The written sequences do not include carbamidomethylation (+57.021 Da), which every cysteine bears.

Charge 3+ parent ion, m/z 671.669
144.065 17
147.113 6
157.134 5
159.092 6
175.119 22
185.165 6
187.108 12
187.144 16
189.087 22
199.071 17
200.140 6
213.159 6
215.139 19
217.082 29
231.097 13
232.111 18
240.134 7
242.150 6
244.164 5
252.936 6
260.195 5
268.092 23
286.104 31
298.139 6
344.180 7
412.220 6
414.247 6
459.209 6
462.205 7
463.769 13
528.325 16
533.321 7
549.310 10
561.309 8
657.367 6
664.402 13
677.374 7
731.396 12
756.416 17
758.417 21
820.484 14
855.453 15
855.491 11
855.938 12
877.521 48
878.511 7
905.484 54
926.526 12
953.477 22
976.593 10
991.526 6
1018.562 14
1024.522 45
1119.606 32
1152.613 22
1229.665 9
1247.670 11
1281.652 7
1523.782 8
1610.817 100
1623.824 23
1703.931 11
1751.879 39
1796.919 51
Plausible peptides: {"DTSVSEIEKAFEQFINR": 0.99}
Modified residues: none
Formula: C88H137N23O31
Explained intensity: 39%
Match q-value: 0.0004
Observed mass: 2011.985 Da
Ions assigned: y13 = 1610.817; y15 = 1796.919; y8 = 1024.522; b3-H2O = 286.104; b2 = 217.082; y7 = 953.477; y9 = 1152.613; y1 = 175.119; a2 = 189.087; b2-H2O = 199.071; y14 2+ = 855.453; y4 = 549.310; y12 = 1523.782; y10 = 1281.652; y5 = 677.374; internal SEIE = 459.209

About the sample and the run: The origin of the sample is Nematostella vectensis. Proteins were subjected to digestion with trypsin. Note that the instrument was Q Exactive. The peak lists were processed by MaxQuant, which moves fragments of known charge to their 1+ m/z.